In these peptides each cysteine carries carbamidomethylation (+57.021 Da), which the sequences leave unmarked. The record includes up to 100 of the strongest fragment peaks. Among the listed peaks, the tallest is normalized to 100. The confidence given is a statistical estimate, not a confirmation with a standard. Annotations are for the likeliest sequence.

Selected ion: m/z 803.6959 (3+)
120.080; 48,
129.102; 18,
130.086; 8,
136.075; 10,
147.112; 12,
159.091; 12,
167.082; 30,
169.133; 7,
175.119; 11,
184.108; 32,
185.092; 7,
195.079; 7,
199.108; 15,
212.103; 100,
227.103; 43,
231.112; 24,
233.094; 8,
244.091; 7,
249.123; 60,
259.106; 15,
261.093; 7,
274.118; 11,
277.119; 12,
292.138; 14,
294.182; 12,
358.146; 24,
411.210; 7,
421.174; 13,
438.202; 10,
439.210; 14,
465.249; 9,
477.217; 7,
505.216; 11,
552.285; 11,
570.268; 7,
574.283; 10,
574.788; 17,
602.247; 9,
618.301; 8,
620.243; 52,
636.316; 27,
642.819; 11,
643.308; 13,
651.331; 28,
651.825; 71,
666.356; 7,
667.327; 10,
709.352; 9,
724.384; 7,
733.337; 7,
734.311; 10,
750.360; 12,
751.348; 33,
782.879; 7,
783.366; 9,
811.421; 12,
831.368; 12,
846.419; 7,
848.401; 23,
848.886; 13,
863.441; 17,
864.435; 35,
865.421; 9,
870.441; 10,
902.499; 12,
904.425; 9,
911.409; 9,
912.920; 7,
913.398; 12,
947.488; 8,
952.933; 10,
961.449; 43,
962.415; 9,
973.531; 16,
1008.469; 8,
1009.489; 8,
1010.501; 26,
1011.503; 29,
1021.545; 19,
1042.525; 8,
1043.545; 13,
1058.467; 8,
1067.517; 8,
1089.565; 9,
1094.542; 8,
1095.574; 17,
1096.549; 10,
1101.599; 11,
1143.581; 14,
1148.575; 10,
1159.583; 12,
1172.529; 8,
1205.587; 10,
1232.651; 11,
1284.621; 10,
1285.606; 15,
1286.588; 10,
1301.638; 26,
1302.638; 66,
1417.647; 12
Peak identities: 147.112 [y1+], 294.182 [y2+], 465.249 [y4+], 636.316 [y6+], 751.348 [y7+], 864.435 [y8+], 1011.503 [y9+], 1148.575 [y10+], 574.788 [y10++], 1205.587 [y11+], 1302.638 [y12+], 651.825 [y12++], 1417.647 [y13+], 709.352 [y13++], 782.879 [y14++], 848.401 [y15++], 912.920 [y16++], 961.449 [y17++], 277.119 [b2+], 1058.467 [b19++], 130.086 [y1-NH3+], 734.311 [y7-NH3+], 1285.606 [y12-NH3+], 643.308 [y12-NH3++], 952.933 [y17-NH3++], 259.106 [b2-H2O+], 249.123 [a2+], 358.146 [int PEM], 438.202 [int PNPE], 505.216 [int PEMF], 620.243 [int PEMFD], 667.327 [int PGHFLN[Deamidated]], 120.080 [imm F]
Putative peptide: EFPNPEMFDPGHFLN[Deamidated]GNGNFK (95%)
Elemental formula: C110H149N27O33S; Intensity explained: 44%; Bonds covered: 16 of 20; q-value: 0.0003; Taxon: Mus musculus; Order not shown by the fragments: E1-F2, P3-N4, G16-N17, G18-N19

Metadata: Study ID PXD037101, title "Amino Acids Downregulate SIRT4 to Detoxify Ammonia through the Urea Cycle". Source organism: Mus musculus. The study asks how amino acids regulate ammonia removal and shows that SIRT4 removes lysine carbamylation from ornithine transcarbamylase (OTC K307) to inactivate it. These two runs are carbamyl-lysine-enriched peptide analyses of mouse liver, used to screen for carbamylated proteins. The protease used was trypsin. The spectra come from Orbitrap Fusion Lumos, and fragmentation was by HCD.